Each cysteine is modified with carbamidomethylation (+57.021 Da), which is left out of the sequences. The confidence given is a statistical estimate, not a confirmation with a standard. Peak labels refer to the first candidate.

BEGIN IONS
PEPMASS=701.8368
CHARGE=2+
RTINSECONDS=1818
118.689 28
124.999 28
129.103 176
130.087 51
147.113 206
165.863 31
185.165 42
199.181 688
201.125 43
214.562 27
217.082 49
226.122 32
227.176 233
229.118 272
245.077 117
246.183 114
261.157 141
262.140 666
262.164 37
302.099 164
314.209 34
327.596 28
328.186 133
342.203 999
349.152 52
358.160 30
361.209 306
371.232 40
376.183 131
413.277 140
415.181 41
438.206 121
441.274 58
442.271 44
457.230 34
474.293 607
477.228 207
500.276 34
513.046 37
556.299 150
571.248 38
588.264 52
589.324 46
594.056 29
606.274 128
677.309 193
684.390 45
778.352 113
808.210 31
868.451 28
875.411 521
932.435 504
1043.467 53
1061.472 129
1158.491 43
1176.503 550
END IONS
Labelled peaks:
- 147.113: y1
- 261.157: y3
- 376.183: y4
- 477.228: y5
- 606.274: y6
- 677.309: y7
- 778.352: y8
- 875.411: y9
- 438.206: y9++
- 932.435: y10
- 1061.472: y11
- 1176.503: y12
- 227.176: b2
- 342.203: b3
- 129.103: y1-H2O
- 130.087: y1-NH3
- 588.264: y6-H2O
- 1043.467: y11-H2O
- 1158.491: y12-H2O
- 199.181: a2
- 314.209: a3
- 201.125: internal-LD-CO
- 217.082: internal-TD
- 229.118: internal-LD
- 245.077: internal-DE
- 302.099: internal-DEG
- 358.160: internal-LDE
- 415.181: internal-LDEG
Interpretation: LLDEGPTAETDGGK
Confidence: secure, 99%
Alternative assignments: none
Modified residues: none
Theoretical neutral mass: 1401.6624 Da
Precursor mass error: -2.4 ppm
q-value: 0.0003
Precursor neutral mass: 1401.659 Da
Order not fixed by the main ion series: none

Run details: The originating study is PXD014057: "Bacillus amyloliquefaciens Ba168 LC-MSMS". The sample comes from Bacillus amyloliquefaciens. Digestion enzyme: trypsin. The instrument used was Q Exactive.